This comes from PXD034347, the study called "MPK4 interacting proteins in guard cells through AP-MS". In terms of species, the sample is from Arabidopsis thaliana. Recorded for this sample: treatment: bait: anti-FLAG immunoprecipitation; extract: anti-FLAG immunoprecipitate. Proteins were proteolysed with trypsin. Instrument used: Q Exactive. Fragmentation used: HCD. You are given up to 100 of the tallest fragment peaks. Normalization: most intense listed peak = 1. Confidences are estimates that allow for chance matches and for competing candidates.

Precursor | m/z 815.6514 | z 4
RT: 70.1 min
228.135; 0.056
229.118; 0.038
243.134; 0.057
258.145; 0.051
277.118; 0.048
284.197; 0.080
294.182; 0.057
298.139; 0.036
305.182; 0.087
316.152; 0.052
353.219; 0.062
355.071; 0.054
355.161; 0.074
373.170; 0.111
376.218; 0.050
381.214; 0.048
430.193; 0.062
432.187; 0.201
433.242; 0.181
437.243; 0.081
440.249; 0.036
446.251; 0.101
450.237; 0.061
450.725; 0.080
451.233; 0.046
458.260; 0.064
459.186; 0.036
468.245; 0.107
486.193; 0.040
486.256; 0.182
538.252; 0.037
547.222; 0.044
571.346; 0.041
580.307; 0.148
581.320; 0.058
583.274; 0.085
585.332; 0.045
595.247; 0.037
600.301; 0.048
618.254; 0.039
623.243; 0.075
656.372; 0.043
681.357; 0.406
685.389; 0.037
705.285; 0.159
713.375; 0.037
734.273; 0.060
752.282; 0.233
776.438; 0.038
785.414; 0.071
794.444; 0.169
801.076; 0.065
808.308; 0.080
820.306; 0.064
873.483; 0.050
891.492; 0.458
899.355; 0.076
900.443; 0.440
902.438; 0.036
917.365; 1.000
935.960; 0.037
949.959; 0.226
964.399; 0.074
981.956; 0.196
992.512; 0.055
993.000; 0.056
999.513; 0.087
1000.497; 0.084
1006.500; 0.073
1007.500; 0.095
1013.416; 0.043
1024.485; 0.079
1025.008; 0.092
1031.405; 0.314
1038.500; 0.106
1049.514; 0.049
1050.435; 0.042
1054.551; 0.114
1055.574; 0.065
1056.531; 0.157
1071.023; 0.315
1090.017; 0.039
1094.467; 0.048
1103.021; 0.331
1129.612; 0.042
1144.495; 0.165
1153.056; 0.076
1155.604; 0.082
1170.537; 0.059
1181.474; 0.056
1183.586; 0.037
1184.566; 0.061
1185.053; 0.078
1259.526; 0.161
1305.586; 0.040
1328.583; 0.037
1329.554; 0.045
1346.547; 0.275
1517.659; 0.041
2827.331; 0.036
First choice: no peptide assigned
Measured neutral mass: 3258.576 Da